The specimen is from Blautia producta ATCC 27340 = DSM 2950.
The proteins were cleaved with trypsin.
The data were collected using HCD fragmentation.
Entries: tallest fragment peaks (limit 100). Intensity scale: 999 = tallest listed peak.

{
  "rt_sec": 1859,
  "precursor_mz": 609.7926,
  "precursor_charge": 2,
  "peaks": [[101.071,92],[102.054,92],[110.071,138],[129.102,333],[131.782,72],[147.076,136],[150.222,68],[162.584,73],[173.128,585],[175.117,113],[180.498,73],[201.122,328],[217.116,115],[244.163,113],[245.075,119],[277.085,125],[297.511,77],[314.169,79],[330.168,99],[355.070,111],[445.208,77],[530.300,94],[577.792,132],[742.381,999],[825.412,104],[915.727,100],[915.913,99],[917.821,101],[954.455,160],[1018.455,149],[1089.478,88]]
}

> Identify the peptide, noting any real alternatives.
* TVEM(+15.99)PDNAAVR: 99%

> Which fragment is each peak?
- 175.117: y1
- 530.300: y5
- 742.381: y7
- 445.208: y8++
- 1018.455: y9
- 201.122: b2
- 825.412: y8-CH4SO
- 954.455: y9-CH4SO
- 173.128: a2
- 577.792: p-CH4SO++
- 277.085: internal EM(+15.99)
- 102.054: imm E

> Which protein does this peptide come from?
Large ribosomal subunit protein uL30 (rpmD, A0ABX6JFH4), residues 35 to 45.

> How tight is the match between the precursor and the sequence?
Calculation gives m/z 609.7928, hence an error of -0.3 ppm.

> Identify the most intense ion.
You are looking at y7 at m/z 742.381, which corresponds to the last 7 residues (PDNAAVR), charge 1+.